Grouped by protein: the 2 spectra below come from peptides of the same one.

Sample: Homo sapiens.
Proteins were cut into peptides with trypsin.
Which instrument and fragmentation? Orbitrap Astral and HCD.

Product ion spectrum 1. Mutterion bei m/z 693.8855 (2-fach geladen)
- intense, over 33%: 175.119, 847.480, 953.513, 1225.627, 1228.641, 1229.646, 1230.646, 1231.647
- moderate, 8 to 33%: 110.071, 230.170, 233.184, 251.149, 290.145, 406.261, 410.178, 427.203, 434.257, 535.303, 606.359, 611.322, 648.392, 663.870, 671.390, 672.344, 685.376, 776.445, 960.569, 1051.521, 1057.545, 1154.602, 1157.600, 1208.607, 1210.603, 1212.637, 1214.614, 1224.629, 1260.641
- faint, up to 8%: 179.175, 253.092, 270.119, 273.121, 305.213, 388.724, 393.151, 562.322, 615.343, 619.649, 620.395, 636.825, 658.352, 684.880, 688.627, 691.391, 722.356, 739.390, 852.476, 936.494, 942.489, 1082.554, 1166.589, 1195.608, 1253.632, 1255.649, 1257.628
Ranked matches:
#1 (tmtpro)-ETLQALHDR (99%)
Ions assigned: y1 = 175.119, y2 = 290.145, y3 = 427.203, y5 = 611.322, y6 = 739.390, y7 = 852.476, y8 = 953.513, b1 = 434.257, b2 = 535.303, b3 = 648.392, b4 = 776.445, b5 = 847.480, b6 = 960.569, b8 = 1212.637, y2-NH3 = 273.121, y3-NH3 = 410.178, y6-NH3 = 722.356, y8-NH3 = 936.494, b8-NH3 = 1195.608, a1 = 406.261, a3 = 620.395, prec-H2O(2+) = 684.880, prec-NH3(2+) = 685.376, LH internal = 251.149, HD internal = 253.092, immonium H = 110.071, whole tag = 305.213

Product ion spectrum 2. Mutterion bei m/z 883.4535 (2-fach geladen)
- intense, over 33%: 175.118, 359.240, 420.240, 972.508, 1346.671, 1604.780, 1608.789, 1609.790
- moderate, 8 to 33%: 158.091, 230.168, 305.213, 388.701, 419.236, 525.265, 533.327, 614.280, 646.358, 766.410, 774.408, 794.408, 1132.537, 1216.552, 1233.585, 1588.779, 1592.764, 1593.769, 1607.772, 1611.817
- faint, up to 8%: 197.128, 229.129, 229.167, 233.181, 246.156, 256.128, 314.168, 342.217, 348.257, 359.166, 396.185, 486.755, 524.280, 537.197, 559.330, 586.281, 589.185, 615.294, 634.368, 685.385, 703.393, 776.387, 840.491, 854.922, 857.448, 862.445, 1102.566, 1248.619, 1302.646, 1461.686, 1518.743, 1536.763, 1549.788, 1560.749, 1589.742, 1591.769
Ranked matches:
#1 (tmtpro)-DLTC(cam)PTGASAELAR (99%)
Ions assigned: y1 = 175.118, y2 = 246.156, y3 = 359.240, y6 = 646.358, y8 = 774.408, y10 = 972.508, y10(2+) = 486.755, y11 = 1132.537, y12 = 1233.585, y13 = 1346.671, b1 = 420.240, b2 = 533.327, b3 = 634.368, b4 = 794.408, b13 = 1591.769, y1-NH3 = 158.091, y2-NH3 = 229.129, y3-NH3 = 342.217, y9-H2O = 857.448, y12-NH3 = 1216.552, b4-H2O = 776.387, b8-H2O = 1102.566, a4 = 766.410, PTG internal = 256.128, AEL internal = 314.168, whole tag = 305.213

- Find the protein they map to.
  Carnosine synthase 1 (CARNS1, A5YM72).

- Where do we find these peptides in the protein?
  DLTCPTGASAELAR (72-85), ETLQALHDR (757-765).

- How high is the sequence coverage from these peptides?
  Together they cover 23 out of 827 residues (3%).